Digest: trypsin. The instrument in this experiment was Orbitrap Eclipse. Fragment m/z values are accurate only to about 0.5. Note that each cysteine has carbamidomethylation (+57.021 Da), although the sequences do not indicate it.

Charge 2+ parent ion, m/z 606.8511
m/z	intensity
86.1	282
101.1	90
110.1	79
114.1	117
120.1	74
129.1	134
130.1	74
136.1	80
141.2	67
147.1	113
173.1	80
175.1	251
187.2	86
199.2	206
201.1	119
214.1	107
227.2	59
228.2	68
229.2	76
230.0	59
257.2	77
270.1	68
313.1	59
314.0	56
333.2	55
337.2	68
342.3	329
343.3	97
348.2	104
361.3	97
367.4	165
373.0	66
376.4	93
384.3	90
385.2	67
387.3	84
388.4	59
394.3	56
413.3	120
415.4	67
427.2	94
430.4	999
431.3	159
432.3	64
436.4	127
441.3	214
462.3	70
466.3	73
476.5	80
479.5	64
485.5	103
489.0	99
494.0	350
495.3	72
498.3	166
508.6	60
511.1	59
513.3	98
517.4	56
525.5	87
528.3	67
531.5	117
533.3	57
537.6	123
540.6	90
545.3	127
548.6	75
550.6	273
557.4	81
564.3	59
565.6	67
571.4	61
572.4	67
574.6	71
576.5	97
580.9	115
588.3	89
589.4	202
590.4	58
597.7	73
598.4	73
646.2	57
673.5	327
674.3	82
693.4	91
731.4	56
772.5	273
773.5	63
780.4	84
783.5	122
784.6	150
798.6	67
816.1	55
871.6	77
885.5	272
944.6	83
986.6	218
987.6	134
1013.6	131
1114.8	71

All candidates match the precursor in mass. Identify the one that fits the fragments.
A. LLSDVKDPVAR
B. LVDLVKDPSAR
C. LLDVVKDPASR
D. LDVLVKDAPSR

C: LLDVVKDPASR. Matched b and y ions: 10 for A, 12 for B, 18 for C and 13 for D.

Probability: 0.99
Identified fragments: 175.1 [y(1)] | 199.2 [a(2)] | 227.2 [b(2)] | 333.2 [y(3)] | 337.2 [y(6) 2+] | 342.3 [b(3)] | 413.3 [a(4) or y(4)-NH3] | 430.4 [y(4)] | 431.3 [y(4) M+1] | 436.4 [y(8) 2+] | 441.3 [b(4)] | 494.0 [y(9) 2+] | 528.3 [y(5)-NH3] | 545.3 [y(5)] | 550.6 [y(10) 2+] | 673.5 [y(6)] | 674.3 [y(6) M+1] | 772.5 [y(7)] | 773.5 [y(7) M+1] | 783.5 [b(7)] | 871.6 [y(8)] | 986.6 [y(9)] | 987.6 [y(9) M+1]